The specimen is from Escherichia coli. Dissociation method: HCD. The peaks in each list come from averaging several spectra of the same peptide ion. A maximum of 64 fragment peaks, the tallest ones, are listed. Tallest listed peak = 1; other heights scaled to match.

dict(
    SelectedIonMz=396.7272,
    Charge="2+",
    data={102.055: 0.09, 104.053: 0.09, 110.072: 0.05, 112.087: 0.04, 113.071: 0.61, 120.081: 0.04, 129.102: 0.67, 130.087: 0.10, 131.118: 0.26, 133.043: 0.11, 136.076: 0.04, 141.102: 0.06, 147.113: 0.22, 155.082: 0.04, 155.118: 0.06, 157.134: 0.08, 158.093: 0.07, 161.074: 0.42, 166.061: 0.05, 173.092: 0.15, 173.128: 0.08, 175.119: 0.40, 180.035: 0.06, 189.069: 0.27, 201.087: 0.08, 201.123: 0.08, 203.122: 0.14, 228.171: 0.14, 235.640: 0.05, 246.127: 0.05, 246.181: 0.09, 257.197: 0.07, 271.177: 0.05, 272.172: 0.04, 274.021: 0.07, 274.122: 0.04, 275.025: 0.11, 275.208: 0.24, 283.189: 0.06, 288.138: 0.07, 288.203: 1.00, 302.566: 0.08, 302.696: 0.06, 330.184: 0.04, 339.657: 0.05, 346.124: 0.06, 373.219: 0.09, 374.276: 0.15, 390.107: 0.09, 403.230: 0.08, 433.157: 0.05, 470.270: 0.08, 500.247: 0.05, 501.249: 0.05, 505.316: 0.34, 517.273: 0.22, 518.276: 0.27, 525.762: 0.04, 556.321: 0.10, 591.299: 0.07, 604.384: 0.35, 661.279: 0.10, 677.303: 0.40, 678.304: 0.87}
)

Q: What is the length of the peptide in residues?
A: The peptide has 7 residues.

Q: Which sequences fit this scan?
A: GMVMVKK (near certain, 99%)

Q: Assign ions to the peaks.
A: 129.10: y1-H2O, 161.07: a2, 604.38: y5, 505.32: y4, 189.07: b2, 275.21: y2, 147.11: y1, 374.28: y3, 130.09: y1-NH3, 104.05: imm M, 288.14: b3, 257.20: y2-H2O, 302.70: y5^2, 330.18: int. VMV

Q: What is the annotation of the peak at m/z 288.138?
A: Ion: b3. m/z: 288.138. Corresponds to the first 3 residues (GMV), charge 1+.

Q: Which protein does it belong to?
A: Aspartate ammonia-lyase (aspA, P0AC38), residues 50 to 56.